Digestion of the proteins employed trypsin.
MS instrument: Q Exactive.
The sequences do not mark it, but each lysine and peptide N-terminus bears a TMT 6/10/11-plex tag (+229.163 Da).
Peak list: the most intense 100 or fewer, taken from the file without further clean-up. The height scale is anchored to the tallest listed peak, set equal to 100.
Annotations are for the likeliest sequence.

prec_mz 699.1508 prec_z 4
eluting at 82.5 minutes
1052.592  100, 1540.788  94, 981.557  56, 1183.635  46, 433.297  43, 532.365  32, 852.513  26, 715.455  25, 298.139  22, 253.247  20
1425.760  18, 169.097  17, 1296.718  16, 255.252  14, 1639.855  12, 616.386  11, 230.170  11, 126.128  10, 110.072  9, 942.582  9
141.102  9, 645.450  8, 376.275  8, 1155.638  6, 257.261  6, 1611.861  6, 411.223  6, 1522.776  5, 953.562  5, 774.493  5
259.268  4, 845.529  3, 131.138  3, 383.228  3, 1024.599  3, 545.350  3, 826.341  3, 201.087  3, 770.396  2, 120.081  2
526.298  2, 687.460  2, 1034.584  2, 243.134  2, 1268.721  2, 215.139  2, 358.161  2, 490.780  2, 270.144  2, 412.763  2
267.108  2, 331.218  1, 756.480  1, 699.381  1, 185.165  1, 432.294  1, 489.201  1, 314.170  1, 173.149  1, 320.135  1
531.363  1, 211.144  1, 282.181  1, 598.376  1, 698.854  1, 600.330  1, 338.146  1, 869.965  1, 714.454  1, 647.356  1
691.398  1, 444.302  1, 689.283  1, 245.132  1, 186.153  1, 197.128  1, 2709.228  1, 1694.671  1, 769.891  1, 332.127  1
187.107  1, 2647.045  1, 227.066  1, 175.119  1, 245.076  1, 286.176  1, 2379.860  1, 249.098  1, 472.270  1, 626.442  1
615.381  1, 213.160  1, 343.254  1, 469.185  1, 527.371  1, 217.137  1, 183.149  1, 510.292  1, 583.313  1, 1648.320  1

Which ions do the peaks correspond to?
376.275 -> y1+, 433.297 -> y2+, 532.365 -> y3+, 645.450 -> y4+, 774.493 -> y5+, 845.529 -> y6+, 942.582 -> y7+, 331.218 -> b1+, 444.302 -> b2+, 545.350 -> b3+, 616.386 -> b4+, 715.455 -> b5+, 852.513 -> b6+, 981.557 -> b7+, 1052.592 -> b8+, 1183.635 -> b9+, 1296.718 -> b10+, 1425.760 -> b11+, 1540.788 -> b12+, 1639.855 -> b13+, 869.965 -> b14++, 756.480 -> y5-H2O+, 598.376 -> b4-H2O+, 1034.584 -> b8-H2O+, 583.313 -> b9-H2O++, 1522.776 -> b12-H2O+, 687.460 -> a5+, 953.562 -> a7+, 1024.599 -> a8+, 1155.638 -> a9+, 1268.721 -> a10+, 1611.861 -> a13+, 141.102 -> int(PA-CO), 169.097 -> int(PA), 183.149 -> int(LP-CO), 185.165 -> int(VL-CO), 197.128 -> int(LT-H2O), 201.087 -> int(EA), 211.144 -> int(LP), 213.160 -> int(VL), 215.139 -> int(LT), 217.137 -> int(ML-CO), 227.066 -> int(ED-H2O), 243.134 -> int(LE), 245.076 -> int(ED), 245.132 -> int(ML), 249.098 -> int(HE-H2O), 267.108 -> int(HE), 282.181 -> int(LPA), 286.176 -> int(LTA), 298.139 -> int(PAE), 314.170 -> int(DVV), 320.135 -> int(HEA-H2O), 332.127 -> int(EAM), 338.146 -> int(HEA), 358.161 -> int(LED), 411.223 -> int(LPAE), 469.185 -> int(HEAM), 489.201 -> int(MLED), 510.292 -> int(PAEIV), 110.072 -> imm H, 230.170 -> cleaved tag, 126.128 -> reporter ion, 131.138 -> reporter ion

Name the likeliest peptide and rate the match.
* TLTAVHEAMLEDVVLPAEIVGK, firm

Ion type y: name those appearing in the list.
y1, y2, y3, y4, y5, y6 and y7.

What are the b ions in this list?
b1, b2, b3, b4, b5, b6, b7, b8, b9, b10, b11, b12, b13 and b14.